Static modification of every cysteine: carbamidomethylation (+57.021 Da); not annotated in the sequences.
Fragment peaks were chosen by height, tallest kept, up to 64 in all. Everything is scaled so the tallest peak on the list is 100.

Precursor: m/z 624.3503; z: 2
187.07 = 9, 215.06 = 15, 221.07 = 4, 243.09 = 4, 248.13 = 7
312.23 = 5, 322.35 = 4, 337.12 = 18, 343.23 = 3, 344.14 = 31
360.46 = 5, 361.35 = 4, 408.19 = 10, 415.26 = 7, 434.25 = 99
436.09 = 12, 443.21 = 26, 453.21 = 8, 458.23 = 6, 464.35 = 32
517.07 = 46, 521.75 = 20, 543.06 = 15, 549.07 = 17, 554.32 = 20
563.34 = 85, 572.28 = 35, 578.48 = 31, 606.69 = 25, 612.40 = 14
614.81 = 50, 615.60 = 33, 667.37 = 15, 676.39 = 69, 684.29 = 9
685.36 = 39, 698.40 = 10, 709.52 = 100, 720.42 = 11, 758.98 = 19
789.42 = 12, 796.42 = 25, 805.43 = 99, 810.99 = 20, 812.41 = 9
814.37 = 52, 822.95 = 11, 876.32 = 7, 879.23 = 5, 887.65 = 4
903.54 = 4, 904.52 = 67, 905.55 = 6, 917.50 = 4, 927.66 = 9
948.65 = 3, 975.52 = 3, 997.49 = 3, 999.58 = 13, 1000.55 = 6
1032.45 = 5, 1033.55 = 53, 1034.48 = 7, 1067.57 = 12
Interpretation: TLEVEIEPGVR(+6), confident
Modified residues: a heavy SILAC label on R11 | Molecular formula: C48[13C]6H92N14O19 | Calculated mass: 1246.6864 Da | Mass error: -0.3 ppm | Bonds covered: 8 of 10 | Protein match: DnaJ homolog subfamily B member 11 (DNAJB11, Q9UBS4) | Position in protein: 207-217 | Observed mass: 1246.686 Da | Order taken from the database: T1-L2, G9-V10
Explained peaks: 187.07 -> a(2), 215.06 -> b(2), 337.12 -> y(3), 344.14 -> b(3), 415.26 -> a(4), 434.25 -> y(4), 443.21 -> b(4), 554.32 -> b(5)-18, 563.34 -> y(5), 572.28 -> b(5), 667.37 -> b(6)-18, 676.39 -> y(6), 685.36 -> b(6), 796.42 -> b(7)-18, 805.43 -> y(7), 814.37 -> b(7), 904.52 -> y(8), 905.55 -> y(8) iso1, 1033.55 -> y(9), 1034.48 -> y(9) iso1, 1067.57 -> b(10)

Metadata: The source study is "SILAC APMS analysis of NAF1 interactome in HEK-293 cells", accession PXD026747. The biological material was derived from Homo sapiens. Digested with trypsin. The experiment used LTQ Orbitrap Elite as its mass spectrometer. Fragment masses are of low resolution, good to about 0.5 m/z.